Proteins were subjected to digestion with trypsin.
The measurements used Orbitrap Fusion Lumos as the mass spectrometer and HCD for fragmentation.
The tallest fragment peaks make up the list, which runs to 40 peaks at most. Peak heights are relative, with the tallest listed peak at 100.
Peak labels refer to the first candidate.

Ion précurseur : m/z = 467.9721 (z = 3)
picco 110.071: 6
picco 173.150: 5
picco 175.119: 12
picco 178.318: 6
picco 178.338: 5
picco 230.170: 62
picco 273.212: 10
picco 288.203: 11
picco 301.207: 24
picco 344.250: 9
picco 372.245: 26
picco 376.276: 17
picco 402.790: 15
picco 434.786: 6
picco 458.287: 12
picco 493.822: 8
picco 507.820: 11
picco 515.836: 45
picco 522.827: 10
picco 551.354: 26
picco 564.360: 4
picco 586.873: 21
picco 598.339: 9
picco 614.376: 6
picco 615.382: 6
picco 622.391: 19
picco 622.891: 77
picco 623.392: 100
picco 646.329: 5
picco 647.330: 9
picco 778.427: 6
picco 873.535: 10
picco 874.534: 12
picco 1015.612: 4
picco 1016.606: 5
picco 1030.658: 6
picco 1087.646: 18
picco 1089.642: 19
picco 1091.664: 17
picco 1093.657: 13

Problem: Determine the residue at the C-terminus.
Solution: Lysine (K)

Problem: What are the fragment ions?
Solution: 230.17: intact tag, 515.84: y5^2+, 551.35: y6^2+, 372.25: b2, 301.21: b1, 376.28: y1, 402.79: y3^2+, 273.21: a1, 598.34: b4, 344.25: a2, 1030.66: y5

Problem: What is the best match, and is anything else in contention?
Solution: (tmt)-AAPEAK(tmt)K(tmt)
Confidence: high, 90%
Alternative assignments: -